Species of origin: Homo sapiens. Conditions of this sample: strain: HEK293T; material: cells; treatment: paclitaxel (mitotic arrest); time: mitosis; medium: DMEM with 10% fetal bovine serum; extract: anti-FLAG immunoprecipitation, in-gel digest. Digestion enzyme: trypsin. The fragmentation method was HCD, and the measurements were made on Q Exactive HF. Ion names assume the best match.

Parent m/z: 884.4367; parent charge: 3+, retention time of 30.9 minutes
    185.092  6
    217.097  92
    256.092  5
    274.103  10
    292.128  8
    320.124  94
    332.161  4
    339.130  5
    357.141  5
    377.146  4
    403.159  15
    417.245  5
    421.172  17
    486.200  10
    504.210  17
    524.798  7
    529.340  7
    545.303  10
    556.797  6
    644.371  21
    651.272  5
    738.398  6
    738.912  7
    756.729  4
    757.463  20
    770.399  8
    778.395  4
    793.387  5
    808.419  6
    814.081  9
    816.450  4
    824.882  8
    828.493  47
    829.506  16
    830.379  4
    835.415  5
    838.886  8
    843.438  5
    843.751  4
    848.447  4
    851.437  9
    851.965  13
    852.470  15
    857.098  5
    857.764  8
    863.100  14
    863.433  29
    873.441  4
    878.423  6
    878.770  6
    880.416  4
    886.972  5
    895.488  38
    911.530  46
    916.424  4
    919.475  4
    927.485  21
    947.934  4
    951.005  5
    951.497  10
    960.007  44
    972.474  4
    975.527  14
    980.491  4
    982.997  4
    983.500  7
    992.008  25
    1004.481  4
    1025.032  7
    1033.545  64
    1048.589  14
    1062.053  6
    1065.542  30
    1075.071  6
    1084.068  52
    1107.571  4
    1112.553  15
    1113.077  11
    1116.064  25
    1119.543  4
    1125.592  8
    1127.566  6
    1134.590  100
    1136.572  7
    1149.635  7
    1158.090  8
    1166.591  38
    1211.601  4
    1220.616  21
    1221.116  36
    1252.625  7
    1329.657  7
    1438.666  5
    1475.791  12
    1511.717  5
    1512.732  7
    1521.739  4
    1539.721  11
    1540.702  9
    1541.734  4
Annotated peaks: 292.128 a2; 320.124 b2; 332.161 int(M(ox)AL); 403.159 b3-H2O; 417.245 y3; 421.172 b3; 504.210 b4-H2O; 524.798 y9-CH4SO++; 545.303 y4; 556.797 y9++; 644.371 y5; 651.272 b5-H2O; 738.398 y13-CH4SO++; 757.463 y6; 770.399 y13++; 816.450 y14-CH4SO++; 828.493 y7; 830.379 b14-NH3++; 838.886 b14++; 848.447 y14++; 863.100 precursor-CH4SO+++; 863.433 precursor-CH4SO+++ M+1; 878.423 precursor-H2O+++; 895.488 y16-CH4SO++; 911.530 y8-CH4SO; 927.485 y16++; 960.007 y17-CH4SO++; 975.527 y8; 982.997 y17-H2O++; 983.500 y17-NH3++; 992.008 y17++; 1033.545 y18-CH4SO++; 1048.589 y9-CH4SO; 1065.542 y18++; 1084.068 y19-CH4SO++; 1116.064 y19++; 1134.590 y20-CH4SO++; 1149.635 y10-CH4SO; 1166.591 y20++; 1438.666 b12; 1475.791 y13-CH4SO
Candidate: (cam)-FDTTFESARPTQTHM(ox)ALVQLER
Posterior probability: 0.55
Competing matches: FD(cam)TTFESARPTQTHM(ox)ALVQLER - 0.35
Positional isomers that this scan does not fully resolve.
Protein match: NAD-dependent protein deacylase sirtuin-6 (SIRT6, Q8N6T7) | Neutral mass: 2650.288 Da